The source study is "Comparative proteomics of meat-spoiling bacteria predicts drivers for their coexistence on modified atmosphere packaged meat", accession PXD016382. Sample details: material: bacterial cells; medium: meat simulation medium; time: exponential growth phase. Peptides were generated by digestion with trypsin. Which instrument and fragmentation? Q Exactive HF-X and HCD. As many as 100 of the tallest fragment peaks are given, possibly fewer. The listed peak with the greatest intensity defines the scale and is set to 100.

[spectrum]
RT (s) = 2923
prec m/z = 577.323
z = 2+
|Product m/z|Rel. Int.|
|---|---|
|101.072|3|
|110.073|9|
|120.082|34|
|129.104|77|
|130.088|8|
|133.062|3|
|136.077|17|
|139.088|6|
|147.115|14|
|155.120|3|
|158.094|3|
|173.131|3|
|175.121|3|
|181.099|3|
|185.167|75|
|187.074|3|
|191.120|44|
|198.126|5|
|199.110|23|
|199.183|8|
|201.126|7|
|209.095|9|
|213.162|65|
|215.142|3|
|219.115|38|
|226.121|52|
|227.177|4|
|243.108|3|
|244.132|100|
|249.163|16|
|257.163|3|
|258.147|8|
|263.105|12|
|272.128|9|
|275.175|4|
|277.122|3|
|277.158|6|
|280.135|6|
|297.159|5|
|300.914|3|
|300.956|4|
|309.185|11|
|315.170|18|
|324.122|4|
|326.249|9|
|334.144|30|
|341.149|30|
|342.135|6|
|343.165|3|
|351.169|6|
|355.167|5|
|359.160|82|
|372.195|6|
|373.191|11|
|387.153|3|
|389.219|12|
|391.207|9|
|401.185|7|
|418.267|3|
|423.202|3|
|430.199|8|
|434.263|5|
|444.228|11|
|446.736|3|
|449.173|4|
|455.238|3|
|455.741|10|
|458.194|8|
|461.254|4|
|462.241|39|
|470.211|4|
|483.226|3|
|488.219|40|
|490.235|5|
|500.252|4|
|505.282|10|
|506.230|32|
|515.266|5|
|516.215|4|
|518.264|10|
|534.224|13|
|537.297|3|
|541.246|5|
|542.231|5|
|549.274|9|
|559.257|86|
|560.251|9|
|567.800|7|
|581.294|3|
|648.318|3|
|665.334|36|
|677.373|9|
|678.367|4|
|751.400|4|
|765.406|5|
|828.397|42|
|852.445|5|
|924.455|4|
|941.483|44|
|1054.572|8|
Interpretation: VLLYFENQK [99%]
Calculated mass: 1152.6179 Da; Bond coverage: 8 of 8; Observed mass: 1152.631 Da
Assignments: 101.072 [Q immonium]; 120.082 [F immonium]; 129.104 [y1-H2O]; 130.088 [y1-NH3]; 136.077 [Y immonium]; 147.115 [y1]; 185.167 [a2]; 213.162 [b2]; 257.163 [y2-H2O]; 258.147 [y2-NH3]; 275.175 [y2]; 326.249 [b3]; 372.195 [y3-NH3]; 389.219 [y3]; 462.241 [y7-H2O^2+]; 500.252 [y4-H2O]; 518.264 [y4]; 665.334 [y5]; 828.397 [y6]; 924.455 [y7-NH3]; 941.483 [y7]; 1054.572 [y8]